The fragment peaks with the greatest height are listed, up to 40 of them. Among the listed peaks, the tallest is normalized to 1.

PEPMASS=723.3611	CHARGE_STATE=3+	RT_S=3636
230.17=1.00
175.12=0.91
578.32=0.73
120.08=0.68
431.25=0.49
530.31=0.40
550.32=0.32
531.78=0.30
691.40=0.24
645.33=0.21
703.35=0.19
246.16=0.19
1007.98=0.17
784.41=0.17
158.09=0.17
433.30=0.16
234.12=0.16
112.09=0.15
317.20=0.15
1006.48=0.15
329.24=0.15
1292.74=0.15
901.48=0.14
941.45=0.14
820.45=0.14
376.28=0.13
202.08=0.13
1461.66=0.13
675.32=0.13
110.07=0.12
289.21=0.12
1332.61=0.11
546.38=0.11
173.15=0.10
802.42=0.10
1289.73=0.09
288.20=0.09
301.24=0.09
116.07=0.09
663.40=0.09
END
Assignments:
- 175.12: y1 +R
- 288.20: y2 +L
- 530.31: y4 +QN
- 645.33: y5 +D
- 531.78: y8(2+) +NFR
- 317.20: b1 +(+229.16)-S
- 431.25: b2 +N
- 578.32: b3 +F
- 691.40: b4 +I
- 820.45: b5 +E
- 158.09: y1-17
- 784.41: y6-17
- 289.21: a1
- 550.32: a3
- 663.40: a4
- 112.09: imm R-17
- 120.08: imm F
- 230.17: cleaved tag
Top hit: (+229.16)-SNFIEGNDNFRDQNLR
Est. probability: 0.99
Chemical formula: C89[13C]4H143N28[15N]O31
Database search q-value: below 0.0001
Precursor neutral mass: 2167.061 Da
Residues whose order the peaks leave open: G6-D8, N9-R11, Q13-N14

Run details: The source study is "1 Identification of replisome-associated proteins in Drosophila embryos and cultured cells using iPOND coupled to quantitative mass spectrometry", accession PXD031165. The sample was obtained from Drosophila melanogaster. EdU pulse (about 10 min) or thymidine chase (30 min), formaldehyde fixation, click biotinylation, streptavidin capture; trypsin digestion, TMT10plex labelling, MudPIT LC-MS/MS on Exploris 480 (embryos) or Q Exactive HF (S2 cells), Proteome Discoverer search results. Sample conditions: extract: iPOND streptavidin pull-down of EdU-labelled nascent chromatin; multiplexed conditions: EdU pulse and thymidine chase replicates. Proteolysis was carried out with trypsin. Fragmented using HCD.